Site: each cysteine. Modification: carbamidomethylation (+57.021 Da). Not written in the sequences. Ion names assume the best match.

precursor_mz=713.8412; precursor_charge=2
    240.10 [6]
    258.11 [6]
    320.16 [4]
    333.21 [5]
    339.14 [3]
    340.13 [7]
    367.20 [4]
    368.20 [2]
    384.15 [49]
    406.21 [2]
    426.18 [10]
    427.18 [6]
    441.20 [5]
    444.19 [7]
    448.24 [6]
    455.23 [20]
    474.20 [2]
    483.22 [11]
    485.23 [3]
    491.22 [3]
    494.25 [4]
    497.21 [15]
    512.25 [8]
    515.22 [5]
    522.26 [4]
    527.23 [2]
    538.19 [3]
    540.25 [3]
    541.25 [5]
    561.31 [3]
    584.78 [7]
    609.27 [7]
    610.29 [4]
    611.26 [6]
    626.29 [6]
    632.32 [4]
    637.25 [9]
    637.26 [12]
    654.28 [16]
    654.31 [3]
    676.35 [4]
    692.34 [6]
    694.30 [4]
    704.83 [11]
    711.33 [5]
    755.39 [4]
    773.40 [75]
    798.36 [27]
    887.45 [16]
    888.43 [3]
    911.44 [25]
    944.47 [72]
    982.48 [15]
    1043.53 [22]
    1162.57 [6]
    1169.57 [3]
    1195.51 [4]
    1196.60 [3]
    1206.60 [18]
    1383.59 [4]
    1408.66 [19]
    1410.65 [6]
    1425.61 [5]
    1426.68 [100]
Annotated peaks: y3 +VSK (333.21) | y4 +D (448.24) | y6 +DL (676.35) | y7 +P (773.40) | y8 +N (887.45) | y9 +G (944.47) | y10 +V (1043.53) | y10++ (522.26) | y11 +Y (1206.60) | y12++ +G (632.32) | b3 +YGY (384.15) | b4 +V (483.22) | b6 +GN (654.28) | y7-H2O (755.39) | b6-NH3 (637.26) | a4 (455.23) | a6 (626.29) | precursor-H2O++ (704.83) | precursor (1426.68) | int. GYV (320.16) | int. PDLD (441.20)
Best hit: YGYVGNPDLDVSK
Confidence: 99%
Other possibilities: none
PTMs: none
Theoretical neutral mass: 1425.6776 Da
Error: -6.8 ppm
Matched intensity: 62%
Bond coverage: 9 of 12
From protein: TonB-dependent receptor (Amuc_1684, B2UM58)
Observed mass: 1425.668 Da

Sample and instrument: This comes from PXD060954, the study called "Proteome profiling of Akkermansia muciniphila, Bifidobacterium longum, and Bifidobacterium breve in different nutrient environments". Sample species: Akkermansia muciniphila ATCC BAA-835. The sample: strain: ATCC BAA-835; treatment: monoculture; medium: BHI base medium; material: cell pellet; time: 24 h. Digestion: trypsin. Which instrument? timsTOF Pro.